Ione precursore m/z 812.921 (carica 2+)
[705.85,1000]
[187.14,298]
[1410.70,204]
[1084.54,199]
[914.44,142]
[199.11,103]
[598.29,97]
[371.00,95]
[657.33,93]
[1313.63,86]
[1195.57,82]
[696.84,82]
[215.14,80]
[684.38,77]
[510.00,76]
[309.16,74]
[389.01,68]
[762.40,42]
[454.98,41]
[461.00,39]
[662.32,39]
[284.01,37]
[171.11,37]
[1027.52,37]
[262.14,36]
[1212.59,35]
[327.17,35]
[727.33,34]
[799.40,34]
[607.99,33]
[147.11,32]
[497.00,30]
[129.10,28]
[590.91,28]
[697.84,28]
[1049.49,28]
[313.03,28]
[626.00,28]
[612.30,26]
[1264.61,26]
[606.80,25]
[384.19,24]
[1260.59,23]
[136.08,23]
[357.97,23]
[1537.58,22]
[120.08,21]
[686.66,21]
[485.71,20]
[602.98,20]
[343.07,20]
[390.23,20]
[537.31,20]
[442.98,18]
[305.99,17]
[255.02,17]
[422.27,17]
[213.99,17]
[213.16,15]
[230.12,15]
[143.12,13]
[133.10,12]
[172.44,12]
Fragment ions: [(120.08, "imm F"), (129.10, "y1-H2O"), (143.12, "GI-CO internal"), (147.11, "y1"), (171.11, "GI internal"), (187.14, "a2"), (199.11, "PT internal"), (215.14, "b2"), (230.12, "TQ internal"), (262.14, "y2"), (309.16, "PTQ-H2O internal"), (327.17, "PTQ internal"), (390.23, "y3"), (537.31, "y4"), (598.29, "y10-NH3^2"), (606.80, "y10^2"), (612.30, "PTQGID internal"), (657.33, "y11^2"), (684.38, "y5"), (696.84, "y12-H2O^2"), (705.85, "y12^2"), (762.40, "y13^2"), (799.40, "y6"), (914.44, "y7"), (1027.52, "y8"), (1084.54, "y9"), (1195.57, "y10-NH3"), (1212.59, "y10"), (1313.63, "y11"), (1410.70, "y12")]
Plausible peptides: {"TLPTQGIDDFFKDK": "99%"}
Mods: none; Calculated mass: 1623.8144 Da; Intensity explained: 76%; Backbone bonds with an ion: 13 of 13; Observed mass: 1623.827 Da; Residues the ladder does not order: none

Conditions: Organism of origin: Homo sapiens. Enzyme used for proteolysis: trypsin. These are HCD spectra.